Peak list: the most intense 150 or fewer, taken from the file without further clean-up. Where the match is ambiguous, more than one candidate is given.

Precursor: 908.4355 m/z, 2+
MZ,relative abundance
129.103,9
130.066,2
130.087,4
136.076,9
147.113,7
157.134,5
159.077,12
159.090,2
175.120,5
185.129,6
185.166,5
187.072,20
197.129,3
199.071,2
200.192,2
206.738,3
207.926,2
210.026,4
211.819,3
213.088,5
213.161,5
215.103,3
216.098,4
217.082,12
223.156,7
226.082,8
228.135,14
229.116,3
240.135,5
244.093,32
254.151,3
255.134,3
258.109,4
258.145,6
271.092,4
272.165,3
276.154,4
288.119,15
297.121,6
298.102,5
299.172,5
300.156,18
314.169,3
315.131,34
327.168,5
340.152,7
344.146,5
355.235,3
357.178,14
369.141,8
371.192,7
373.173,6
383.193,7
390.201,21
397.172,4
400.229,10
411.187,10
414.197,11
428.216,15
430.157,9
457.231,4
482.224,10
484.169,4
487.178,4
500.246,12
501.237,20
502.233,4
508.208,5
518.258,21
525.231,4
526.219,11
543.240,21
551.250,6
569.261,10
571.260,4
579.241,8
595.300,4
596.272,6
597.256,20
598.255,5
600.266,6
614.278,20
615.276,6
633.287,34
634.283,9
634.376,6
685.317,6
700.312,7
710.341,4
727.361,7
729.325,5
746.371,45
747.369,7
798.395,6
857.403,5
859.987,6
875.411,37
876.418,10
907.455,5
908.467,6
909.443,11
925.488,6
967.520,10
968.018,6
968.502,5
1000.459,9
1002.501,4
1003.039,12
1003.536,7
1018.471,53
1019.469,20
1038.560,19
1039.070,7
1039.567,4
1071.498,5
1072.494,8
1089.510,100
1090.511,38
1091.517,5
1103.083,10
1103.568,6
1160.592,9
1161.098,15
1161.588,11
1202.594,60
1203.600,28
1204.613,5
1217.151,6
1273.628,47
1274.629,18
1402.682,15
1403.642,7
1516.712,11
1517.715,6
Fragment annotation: y1 +K (147.113), y2 +E (276.154), y3 +N (390.201), y4 +Q (518.258), y5 +D (633.287), y6 +L (746.371), y7 +E (875.411), y8 +E(+14.02) (1018.471), y9 +A (1089.510), y10 +L (1202.594), y11 +A (1273.628), y12 +E (1402.682), y13 +N (1516.712), b2 +DA (187.072), b3 +L (300.156), b4 +N (414.197), b5 +E (543.240), b6 +A (614.278), b7 +L (727.361), b8 +A (798.395), y1-H2O (129.103), y1-NH3 (130.087), y2-H2O (258.145), y3-NH3 (373.173), y4-H2O (500.246), y4-NH3 (501.237), y7-H2O (857.403), y8-H2O (1000.459), y9-H2O (1071.498), y9-NH3 (1072.494), b4-NH3 (397.172), b5-H2O (525.231), b5-NH3 (526.219), b6-H2O (596.272), b6-NH3 (597.256), b7-NH3 (710.341), a2 (159.077), a3 (272.165), int. AL-CO (157.134), int. AL (185.129), int. AE(+14.02) (215.103), int. NE-CO (216.098), int. NE-H2O (226.082), int. LN (228.135), int. NE (244.093), int. NEA-H2O (297.121), int. ALN (299.172), int. NEA (315.131), int. AE(+14.02)E (344.146), int. LNE (357.178), int. ALNE (428.216), int. LAE(+14.02)E (457.231), int. DQNE (487.178), b6-NH3 M+1 (598.255), b6 M+1 (615.276), y6 M+1 (747.369), y7 M+1 (876.418), y8 M+1 (1019.469), y9 M+1 (1090.511), y9 M+2 (1091.517), y10 M+1 (1203.600), y10 M+2 (1204.613), y11 M+1 (1274.629), y13 M+1 (1517.715)
Best match: DALNEALAE(+14.02)ELDQNEK - good
Modifications: methylation on E9
Formula: C75H122N20O32
Intensity explained: 69%
Bond coverage: 14 of 15

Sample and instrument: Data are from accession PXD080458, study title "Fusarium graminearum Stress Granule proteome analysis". Source species: Fusarium graminearum. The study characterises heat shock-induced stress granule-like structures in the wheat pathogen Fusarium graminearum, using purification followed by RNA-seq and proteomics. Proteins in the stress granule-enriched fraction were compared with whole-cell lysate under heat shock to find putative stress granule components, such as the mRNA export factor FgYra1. Sample conditions: extract: stress granule-enriched fraction. The digest was prepared with trypsin. MS instrument: Q Exactive.